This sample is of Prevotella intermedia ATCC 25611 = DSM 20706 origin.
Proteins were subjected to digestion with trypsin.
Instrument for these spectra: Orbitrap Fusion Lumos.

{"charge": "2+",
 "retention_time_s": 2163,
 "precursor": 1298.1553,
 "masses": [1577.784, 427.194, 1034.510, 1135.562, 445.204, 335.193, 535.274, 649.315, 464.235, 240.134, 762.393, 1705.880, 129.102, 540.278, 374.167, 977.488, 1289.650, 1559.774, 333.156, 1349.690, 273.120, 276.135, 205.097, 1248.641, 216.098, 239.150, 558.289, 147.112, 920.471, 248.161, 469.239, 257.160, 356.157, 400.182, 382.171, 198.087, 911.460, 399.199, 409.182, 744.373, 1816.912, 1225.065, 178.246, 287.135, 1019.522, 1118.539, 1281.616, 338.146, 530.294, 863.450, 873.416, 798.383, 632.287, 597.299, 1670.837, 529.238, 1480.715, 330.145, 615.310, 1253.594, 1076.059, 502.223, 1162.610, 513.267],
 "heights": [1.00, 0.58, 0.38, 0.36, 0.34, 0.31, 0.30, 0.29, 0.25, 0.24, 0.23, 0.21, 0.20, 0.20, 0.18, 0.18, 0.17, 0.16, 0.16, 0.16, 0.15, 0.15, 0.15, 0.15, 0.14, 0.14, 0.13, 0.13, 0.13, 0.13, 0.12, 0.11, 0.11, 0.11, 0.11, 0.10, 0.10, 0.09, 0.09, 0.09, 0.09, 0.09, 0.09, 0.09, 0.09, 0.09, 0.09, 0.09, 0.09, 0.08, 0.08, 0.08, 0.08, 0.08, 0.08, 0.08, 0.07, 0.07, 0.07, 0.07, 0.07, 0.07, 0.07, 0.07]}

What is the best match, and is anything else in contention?
  GTNTAIGFQKPMTITGGGTLNAESTK (very high, 99%)

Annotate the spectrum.
y1-18 129.102
y1 147.112
int(TN-18) 198.087
int(GF) 205.097
int(TN) 216.098
y2 248.161
int(QK) 257.160
b3 273.120
int(FQ) 276.135
int(NTA) 287.135
int(PMT) 330.145
int(GFQ) 333.156
y3 335.193
b4-18 356.157
b4 374.167
b5-18 427.194
b5 445.204
y4 464.235
a6 530.294
y5 535.274
b6-18 540.278
b6 558.289
b7-18 597.299
b7 615.310
y6-17 632.287
y6 649.315
b8-18 744.373
y8 863.450
b9-17 873.416
y9 920.471
y10 977.488
y20^2+ 1019.522
y11 1034.510
y21^2+ 1076.059
y12-17 1118.539
y12 1135.562
y13 1248.641
parent-17^2+ 1289.650
y14 1349.690
y16-18 1559.774
y16 1577.784
y17 1705.880

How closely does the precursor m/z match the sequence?
The error is -1.9 ppm relative to the theoretical m/z of 1298.1578.